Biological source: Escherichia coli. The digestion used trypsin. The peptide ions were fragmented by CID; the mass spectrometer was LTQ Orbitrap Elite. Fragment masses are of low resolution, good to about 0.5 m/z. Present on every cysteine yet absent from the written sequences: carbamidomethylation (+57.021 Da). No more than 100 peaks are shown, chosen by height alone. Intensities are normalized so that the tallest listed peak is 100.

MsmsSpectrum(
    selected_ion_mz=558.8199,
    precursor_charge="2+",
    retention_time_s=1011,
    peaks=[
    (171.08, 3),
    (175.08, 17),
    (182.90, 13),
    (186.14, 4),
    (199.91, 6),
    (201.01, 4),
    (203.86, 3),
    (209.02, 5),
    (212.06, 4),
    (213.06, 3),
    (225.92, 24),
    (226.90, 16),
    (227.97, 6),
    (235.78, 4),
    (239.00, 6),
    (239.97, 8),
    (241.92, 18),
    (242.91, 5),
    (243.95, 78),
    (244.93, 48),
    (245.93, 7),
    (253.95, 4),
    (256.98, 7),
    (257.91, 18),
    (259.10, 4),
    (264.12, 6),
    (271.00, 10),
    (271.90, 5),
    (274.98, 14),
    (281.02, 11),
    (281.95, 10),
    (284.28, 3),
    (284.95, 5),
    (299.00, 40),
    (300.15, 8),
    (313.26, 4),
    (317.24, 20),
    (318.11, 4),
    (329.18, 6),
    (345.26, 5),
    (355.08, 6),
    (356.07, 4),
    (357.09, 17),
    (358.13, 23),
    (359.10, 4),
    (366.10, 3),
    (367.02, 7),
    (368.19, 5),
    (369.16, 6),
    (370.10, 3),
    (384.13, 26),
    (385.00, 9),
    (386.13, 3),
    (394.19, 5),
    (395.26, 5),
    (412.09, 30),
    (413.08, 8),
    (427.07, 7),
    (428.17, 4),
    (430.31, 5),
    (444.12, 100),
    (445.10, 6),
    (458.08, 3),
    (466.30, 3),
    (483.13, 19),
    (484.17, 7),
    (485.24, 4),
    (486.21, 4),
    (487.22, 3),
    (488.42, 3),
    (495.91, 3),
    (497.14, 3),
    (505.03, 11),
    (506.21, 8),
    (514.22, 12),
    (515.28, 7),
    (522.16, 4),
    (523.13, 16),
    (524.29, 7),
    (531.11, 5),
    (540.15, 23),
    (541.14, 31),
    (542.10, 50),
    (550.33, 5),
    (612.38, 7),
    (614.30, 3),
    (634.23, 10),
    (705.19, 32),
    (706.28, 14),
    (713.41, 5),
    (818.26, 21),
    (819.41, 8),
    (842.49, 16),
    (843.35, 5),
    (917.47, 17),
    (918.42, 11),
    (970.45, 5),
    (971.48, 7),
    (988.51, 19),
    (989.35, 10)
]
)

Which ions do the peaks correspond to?
mz,ion
274.98,y2 +QK
505.03,y4 +TE
634.23,y5 +E
705.19,y6 +A
818.26,y7 +L
917.47,y8 +V
988.51,y9 +A
199.91,b2 +KA
299.00,b3 +V
412.09,b4 +L
483.13,b5 +A
713.41,b7 +ET
357.09,b7^2
256.98,y2-H2O
257.91,y2-NH3
182.90,b2-NH3
281.02,b3-H2O
394.19,b4-H2O
271.00,a3
384.13,a4
413.08,b4 iso1
484.17,b5 iso1
706.28,y6 iso1
819.41,y7 iso1
918.42,y8 iso1
989.35,y9 iso1

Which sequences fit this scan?
KAVLAETEQK (99%)

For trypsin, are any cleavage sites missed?
The number of missed sites is 1: after K1.